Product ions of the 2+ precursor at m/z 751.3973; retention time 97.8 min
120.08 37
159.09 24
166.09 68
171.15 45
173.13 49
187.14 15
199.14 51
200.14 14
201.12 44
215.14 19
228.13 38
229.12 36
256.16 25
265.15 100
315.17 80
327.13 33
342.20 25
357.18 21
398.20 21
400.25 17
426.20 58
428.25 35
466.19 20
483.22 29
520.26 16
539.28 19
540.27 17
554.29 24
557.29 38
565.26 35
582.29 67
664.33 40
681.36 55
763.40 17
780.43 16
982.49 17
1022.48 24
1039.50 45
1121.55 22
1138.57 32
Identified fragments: imm. F at 120.08, y_1 at 166.09, int. VV-CO at 171.15, a_2 at 173.13, int. VV at 199.14, int. LN-CO at 200.14, b_2 at 201.12, int. LN at 228.13, int. VGV at 256.16, y_2 at 265.15, b_3 at 315.17, int. PDN at 327.13, int. NLE at 357.18, a_4 at 400.25, int. PDNV at 426.20, b_4 at 428.25, int. PDNVG at 483.22, b_5-H2O at 539.28, b_5-NH3 at 540.27, b_5 at 557.29, int. PDNVGV at 582.29, b_9 at 982.49, b_10-NH3 at 1022.48, b_10 at 1039.50, b_11-NH3 at 1121.55, b_11 at 1138.57
ID: SLNLEPDNVGVVVF
Confidence: secure, 99%
PTMs: none
Chemical formula: C68H108N16O22
Theoretical neutral mass: 1500.7824 Da
Cleavages seen: 9 of 13
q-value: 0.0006
Protein match: ATP synthase F(1) complex subunit alpha, mitochondrial (ATP5F1A, P25705)
Protein positions: 106-119
Protein's organism: Homo sapiens
Observed mass: 1500.780 Da
Order not fixed by the main ion series: S1-L2, P6-V9

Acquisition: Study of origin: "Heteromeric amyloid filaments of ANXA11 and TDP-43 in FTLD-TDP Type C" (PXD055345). Derived from Homo sapiens. Experimental condition: material: prefrontal cortex, sarkosyl-insoluble filament extract; clinical group: FTLD-TDP type C; extract: sarkosyl-insoluble, chymotrypsin digest; fraction: 4. Enzyme: chymotrypsin. The instrument was Q Exactive Plus, and the fragmentation method was HCD.